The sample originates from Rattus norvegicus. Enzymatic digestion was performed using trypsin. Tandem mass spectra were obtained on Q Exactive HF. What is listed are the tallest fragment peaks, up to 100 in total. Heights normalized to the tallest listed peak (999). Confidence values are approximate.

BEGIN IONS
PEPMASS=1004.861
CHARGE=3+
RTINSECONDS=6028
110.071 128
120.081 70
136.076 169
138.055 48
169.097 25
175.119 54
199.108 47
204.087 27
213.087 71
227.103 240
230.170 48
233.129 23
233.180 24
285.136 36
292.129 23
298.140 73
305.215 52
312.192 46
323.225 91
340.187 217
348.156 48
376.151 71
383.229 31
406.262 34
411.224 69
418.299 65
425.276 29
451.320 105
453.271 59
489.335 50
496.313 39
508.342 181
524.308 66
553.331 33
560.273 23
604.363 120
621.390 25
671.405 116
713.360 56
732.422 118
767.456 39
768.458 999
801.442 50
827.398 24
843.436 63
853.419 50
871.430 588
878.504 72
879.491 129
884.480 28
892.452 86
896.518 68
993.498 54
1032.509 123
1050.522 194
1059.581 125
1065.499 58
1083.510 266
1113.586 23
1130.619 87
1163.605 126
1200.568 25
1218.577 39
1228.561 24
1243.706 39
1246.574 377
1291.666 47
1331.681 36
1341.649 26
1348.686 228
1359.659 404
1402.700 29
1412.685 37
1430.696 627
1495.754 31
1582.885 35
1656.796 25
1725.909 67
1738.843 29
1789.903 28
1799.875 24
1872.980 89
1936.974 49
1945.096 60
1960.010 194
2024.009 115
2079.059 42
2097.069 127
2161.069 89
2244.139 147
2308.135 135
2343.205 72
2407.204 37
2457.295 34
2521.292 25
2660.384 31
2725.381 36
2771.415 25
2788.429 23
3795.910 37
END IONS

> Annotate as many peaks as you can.
y1 451.320, y2 508.342, y3 671.405, y4 768.458, y5 896.518, y6 1059.581, y7 1130.619, y8 1243.706, y11 1582.885, b1 406.262, b2 553.331, b3 713.360, b5 871.430, b7 1083.510, b8 1246.574, b9 1359.659, b10 1430.696, b12 1656.796, y5-NH3 879.491, y7-NH3 1113.586, b5-H2O 853.419, b7-H2O 1065.499, b8-H2O 1228.561, b9-H2O 1341.649, b10-H2O 1412.685, a5 843.436, a8 1218.577, a10 1402.700, int AP 169.097, int TP 199.108, int PD 213.087, int PE 227.103, int YQ 292.129, int APE 298.140, int PEI 340.187, int PDY 376.151, int IAPE 411.224, int PEII 453.271, int PEIIA 524.308, int PDYIA 560.273, Imm-F 120.081, Imm-Y 136.076, tag ion 305.215

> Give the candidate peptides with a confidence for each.
1) (tmtpro)-TFC(cam)GTPDYIAPEIIAYQPYGK(tmtpro) 99%

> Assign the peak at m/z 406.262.
The ion observed at m/z 406.262 is b1. It represents the first residue (T), charge 1+.